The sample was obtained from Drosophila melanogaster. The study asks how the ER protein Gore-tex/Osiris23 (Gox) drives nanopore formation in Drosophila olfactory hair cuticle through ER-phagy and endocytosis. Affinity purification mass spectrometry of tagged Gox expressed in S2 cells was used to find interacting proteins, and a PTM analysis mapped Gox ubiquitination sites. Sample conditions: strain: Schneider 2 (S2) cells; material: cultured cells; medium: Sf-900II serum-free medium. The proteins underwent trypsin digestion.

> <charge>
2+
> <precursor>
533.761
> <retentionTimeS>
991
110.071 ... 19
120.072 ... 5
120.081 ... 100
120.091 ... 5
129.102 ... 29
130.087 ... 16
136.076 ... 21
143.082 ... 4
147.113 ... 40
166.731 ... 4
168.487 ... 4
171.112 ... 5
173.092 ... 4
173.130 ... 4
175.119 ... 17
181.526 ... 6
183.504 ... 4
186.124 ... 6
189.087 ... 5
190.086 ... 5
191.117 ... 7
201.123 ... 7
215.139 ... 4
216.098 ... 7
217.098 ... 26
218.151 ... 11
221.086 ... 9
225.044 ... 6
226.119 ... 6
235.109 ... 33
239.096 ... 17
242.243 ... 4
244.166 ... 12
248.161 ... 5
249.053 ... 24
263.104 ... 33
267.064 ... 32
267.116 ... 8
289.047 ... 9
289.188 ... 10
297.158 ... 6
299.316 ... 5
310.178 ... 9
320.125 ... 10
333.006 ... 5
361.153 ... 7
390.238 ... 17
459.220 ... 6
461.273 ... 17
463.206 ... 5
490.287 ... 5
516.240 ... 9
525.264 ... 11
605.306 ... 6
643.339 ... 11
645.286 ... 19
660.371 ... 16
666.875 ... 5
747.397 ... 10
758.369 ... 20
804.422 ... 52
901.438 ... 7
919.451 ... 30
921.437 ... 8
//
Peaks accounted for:
- 147.113: y1 +K
- 218.151: y2 +A
- 289.188: y3 +A
- 390.238: y4 +T
- 461.273: y5 +A
- 660.371: y7 +QA
- 747.397: y8 +S
- 804.422: y9 +G
- 919.451: y10 +D
- 263.104: b2 +FD
- 320.125: b3 +G
- 129.102: y1-H2O
- 130.087: y1-NH3
- 201.123: y2-NH3
- 643.339: y7-NH3
- 901.438: y10-H2O
- 235.109: a2
- 143.082: int(AA)
- 173.092: int(AT)
- 216.098: int(SQ)
- 120.081: imm F
Peptide call: FDGSQAATAAK (very strong)
Formula: C45H71N13O17
Monoisotopic mass: 1065.5091 Da
Observed mass: 1065.507 Da